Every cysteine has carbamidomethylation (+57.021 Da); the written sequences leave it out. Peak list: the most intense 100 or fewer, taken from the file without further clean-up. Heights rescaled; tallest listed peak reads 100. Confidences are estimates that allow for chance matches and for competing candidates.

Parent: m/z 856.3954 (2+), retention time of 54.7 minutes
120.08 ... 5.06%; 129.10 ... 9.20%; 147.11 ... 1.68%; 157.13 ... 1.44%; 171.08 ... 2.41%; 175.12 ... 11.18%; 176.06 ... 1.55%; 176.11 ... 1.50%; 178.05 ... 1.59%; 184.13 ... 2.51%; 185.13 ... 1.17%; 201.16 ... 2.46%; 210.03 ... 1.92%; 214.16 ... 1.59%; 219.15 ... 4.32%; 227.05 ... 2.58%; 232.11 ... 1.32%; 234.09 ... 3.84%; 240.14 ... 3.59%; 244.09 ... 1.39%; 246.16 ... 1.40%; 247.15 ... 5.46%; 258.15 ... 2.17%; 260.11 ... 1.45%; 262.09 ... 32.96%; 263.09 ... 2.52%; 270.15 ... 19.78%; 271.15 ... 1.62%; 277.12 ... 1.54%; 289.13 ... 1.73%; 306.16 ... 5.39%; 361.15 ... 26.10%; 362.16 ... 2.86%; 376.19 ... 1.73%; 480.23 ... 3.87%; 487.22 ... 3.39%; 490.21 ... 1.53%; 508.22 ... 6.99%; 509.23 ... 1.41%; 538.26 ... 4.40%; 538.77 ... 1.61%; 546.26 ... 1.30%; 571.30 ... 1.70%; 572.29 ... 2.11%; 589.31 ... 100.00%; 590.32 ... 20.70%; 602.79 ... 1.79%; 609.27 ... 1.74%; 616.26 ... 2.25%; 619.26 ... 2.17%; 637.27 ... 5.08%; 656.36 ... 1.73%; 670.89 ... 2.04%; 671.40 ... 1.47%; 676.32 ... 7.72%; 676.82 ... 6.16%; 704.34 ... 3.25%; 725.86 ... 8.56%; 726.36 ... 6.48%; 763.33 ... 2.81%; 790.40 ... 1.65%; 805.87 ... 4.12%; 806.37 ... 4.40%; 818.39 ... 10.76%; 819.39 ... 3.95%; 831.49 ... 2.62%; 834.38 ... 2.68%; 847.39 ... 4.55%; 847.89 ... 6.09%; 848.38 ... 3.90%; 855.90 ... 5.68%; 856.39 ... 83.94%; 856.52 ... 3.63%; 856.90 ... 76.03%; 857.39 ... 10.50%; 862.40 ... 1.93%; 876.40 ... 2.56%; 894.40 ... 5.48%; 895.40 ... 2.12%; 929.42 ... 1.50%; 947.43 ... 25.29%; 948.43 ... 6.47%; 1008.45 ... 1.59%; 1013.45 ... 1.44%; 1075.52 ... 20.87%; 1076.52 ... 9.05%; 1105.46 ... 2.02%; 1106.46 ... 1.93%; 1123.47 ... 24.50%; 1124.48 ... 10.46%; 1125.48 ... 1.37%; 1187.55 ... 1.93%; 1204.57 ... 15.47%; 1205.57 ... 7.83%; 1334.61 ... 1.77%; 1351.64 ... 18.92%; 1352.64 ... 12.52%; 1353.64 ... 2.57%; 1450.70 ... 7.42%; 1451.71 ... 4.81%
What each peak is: y1+ at 175.12 | y2+ at 306.16 | y5+ at 589.31 | y6+ at 704.34 | y7+ at 818.39 | y8+ at 947.43 | y9+ at 1075.52 | y9++ at 538.26 | y10+ at 1204.57 | y10++ at 602.79 | y11+ at 1351.64 | y11++ at 676.32 | y12+ at 1450.70 | y12++ at 725.86 | y13++ at 805.87 | b2+ at 262.09 | b3+ at 361.15 | b4+ at 508.22 | b5+ at 637.27 | b7+ at 894.40 | b8+ at 1008.45 | b9+ at 1123.47 | y2-NH3+ at 289.13 | y5-H2O+ at 571.30 | y5-NH3+ at 572.29 | y8-H2O+ at 929.42 | y10-NH3+ at 1187.55 | y11-NH3+ at 1334.61 | b4-H2O+ at 490.21 | b5-H2O+ at 619.26 | b7-H2O+ at 876.40 | b9-H2O+ at 1105.46 | a2+ at 234.09 | a4+ at 480.23 | a5+ at 609.27 | precursor-H2O++ at 847.39 | precursor-NH3++ at 847.89 | precursor++ at 856.39 | internal VF-CO at 219.15 | internal CV-CO at 232.11 | internal EK-H2O at 240.14 | internal EN at 244.09 | internal VF at 247.15 | internal EK at 258.15 | internal CV at 260.11 | internal FE at 277.12 | internal VFE at 376.19 | internal KEND at 487.22 | imm. F at 120.08 | b2+ isotope at 263.09 | b3+ isotope at 362.16 | b4+ isotope at 509.23 | y9++ isotope at 538.77 | y5+ isotope at 590.32 | y11++ isotope at 676.82 | y12++ isotope at 726.36 | y13++ isotope at 806.37 | y7+ isotope at 819.39 | precursor-NH3++ isotope at 848.38 | precursor++ isotope at 856.90 | precursor++ 2nd isotope at 857.39 | b7+ isotope at 895.40 | y8+ isotope at 948.43 | y9+ isotope at 1076.52 | b9+ isotope at 1124.48 | b9+ 2nd isotope at 1125.48 | y10+ isotope at 1205.57 | y11+ isotope at 1352.64 | y11+ 2nd isotope at 1353.64 | y12+ isotope at 1451.71
Proposed sequence: TCVFEKENDPSVMR
Probability correct: 0.99
Error: +3.3 ppm | Share of listed intensity explained: 89% | Backbone bonds with an ion: 11 of 13 | Source protein: Acetyl-CoA carboxylase 1 (ACACA, Q13085) | Residues: 742-755 | Taxon: Homo sapiens | Observed mass: 1710.776 Da | Residues the ladder does not order: P10-V12

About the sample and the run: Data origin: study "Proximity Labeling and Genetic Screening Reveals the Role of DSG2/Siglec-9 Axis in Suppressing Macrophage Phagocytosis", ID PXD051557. The sample derives from Homo sapiens. Recorded for this sample: strain: A375 melanoma cell line; material: cells; extract: streptavidin enrichment of biotinylated proteins. The proteins had been digested by trypsin. Acquisition: HCD on Q Exactive.